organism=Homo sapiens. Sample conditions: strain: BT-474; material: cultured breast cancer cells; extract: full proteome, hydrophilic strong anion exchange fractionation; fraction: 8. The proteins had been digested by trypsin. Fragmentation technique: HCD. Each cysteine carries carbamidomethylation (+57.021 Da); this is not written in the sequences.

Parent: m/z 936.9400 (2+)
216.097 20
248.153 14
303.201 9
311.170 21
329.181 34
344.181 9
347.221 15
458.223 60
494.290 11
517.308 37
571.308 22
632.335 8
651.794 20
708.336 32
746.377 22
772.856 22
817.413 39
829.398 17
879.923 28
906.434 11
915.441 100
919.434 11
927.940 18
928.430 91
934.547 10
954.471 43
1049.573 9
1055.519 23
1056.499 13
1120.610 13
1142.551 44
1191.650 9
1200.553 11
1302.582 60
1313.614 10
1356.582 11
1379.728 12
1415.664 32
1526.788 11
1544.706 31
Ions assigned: 517.308: y5, 632.335: y6 +D, 746.377: y7 +N, 817.413: y8 +A, 954.471: y9 +H, 1055.519: y10 +T, 1142.551: y11 +S, 1302.582: y12 +C, 651.794: y12++, 1415.664: y13 +L, 708.336: y13++, 1544.706: y14 +E, 772.856: y14++, 829.398: y15++ +I, 879.923: y16++ +T, 216.097: b2 +[Carbamyl]-AT, 329.181: b3 +I, 458.223: b4 +E, 571.308: b5 +L, 1356.582: b12, 311.170: b3-H2O, 927.940: prec-H2O++, 928.430: prec-NH3++, 344.181: internal TIE
Putative IDs:
* [Carbamyl]-ATIELCSTHANDASALR - 99%
Molecular formula: C75H125N25O29S
Bonds covered: 12 of 16